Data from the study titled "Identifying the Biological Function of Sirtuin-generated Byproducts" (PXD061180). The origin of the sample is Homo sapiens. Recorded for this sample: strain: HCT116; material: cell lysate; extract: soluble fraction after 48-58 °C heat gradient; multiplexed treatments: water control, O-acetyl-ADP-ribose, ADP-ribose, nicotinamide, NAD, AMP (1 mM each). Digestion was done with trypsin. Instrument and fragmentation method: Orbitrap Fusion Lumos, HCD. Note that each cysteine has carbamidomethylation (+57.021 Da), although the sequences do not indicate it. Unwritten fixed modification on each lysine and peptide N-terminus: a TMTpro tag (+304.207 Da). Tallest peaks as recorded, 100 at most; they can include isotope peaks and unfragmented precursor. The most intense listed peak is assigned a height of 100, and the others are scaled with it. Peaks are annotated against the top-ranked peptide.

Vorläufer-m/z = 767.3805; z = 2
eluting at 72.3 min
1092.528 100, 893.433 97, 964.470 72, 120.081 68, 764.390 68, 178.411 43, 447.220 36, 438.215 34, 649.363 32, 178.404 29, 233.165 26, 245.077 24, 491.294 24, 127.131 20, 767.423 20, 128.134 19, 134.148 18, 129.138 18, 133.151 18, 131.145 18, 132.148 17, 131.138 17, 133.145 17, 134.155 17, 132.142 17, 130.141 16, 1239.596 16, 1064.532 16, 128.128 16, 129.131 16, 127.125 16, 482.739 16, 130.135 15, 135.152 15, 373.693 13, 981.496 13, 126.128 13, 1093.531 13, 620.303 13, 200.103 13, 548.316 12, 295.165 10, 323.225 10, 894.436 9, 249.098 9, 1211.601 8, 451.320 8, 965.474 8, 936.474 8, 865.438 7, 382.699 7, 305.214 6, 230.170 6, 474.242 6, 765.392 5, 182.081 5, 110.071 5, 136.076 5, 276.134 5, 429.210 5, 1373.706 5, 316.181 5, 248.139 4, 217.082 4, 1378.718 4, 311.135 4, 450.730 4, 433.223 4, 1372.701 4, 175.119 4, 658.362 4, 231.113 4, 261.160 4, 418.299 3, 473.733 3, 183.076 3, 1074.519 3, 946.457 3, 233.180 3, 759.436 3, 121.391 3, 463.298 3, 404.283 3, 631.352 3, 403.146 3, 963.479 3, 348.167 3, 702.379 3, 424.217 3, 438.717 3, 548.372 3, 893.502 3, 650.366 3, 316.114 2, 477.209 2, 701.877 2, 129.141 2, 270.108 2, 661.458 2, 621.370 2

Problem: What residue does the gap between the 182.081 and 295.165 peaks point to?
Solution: Between the peaks lies a gap of 113.084, matching leucine or isoleucine (L/I), for which the residue mass is 113.084.

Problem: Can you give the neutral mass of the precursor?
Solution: The calculation (m/z − 1.00728) × 2 returns 1532.746 Da.

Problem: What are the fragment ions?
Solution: y1 (182.081), y2 (295.165), b1 (491.294), b2 (548.316), b3 (649.363), b4 (764.390), b5 (893.433), b6 (964.470), b7 (1092.528), b8 (1239.596), b3-H2O (631.352), b6-H2O (946.457), b7-H2O (1074.519), a1 (463.298), a3 (621.370), a5 (865.438), a6 (936.474), a7 (1064.532), a8 (1211.601), internal-AQ (200.103), internal-TD (217.082), internal-FI-CO (233.165), internal-DE (245.077), internal-QF-CO (248.139), internal-FI (261.160), internal-QF (276.134), internal-DEA (316.114), internal-GTDE (403.146), immonium F (120.081), immonium Y (136.076), cleaved tag (305.214), tag reporter (126.128), tag reporter (127.125), tag reporter (127.131), tag reporter (128.128), tag reporter (128.134), tag reporter (129.131), tag reporter (129.138), tag reporter (129.141), tag reporter (130.135), tag reporter (130.141), tag reporter (131.138), tag reporter (131.145), tag reporter (132.142), tag reporter (132.148), tag reporter (133.145), tag reporter (133.151), tag reporter (134.148), tag reporter (134.155), tag reporter (135.152), b3 isotope (650.366), b4 isotope (765.392), b5 isotope (894.436), b6 isotope (965.474), b7 isotope (1093.531)

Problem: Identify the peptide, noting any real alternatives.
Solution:
#1 WGTDEAQFIY [99%]

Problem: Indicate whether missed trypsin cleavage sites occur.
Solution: None were missed.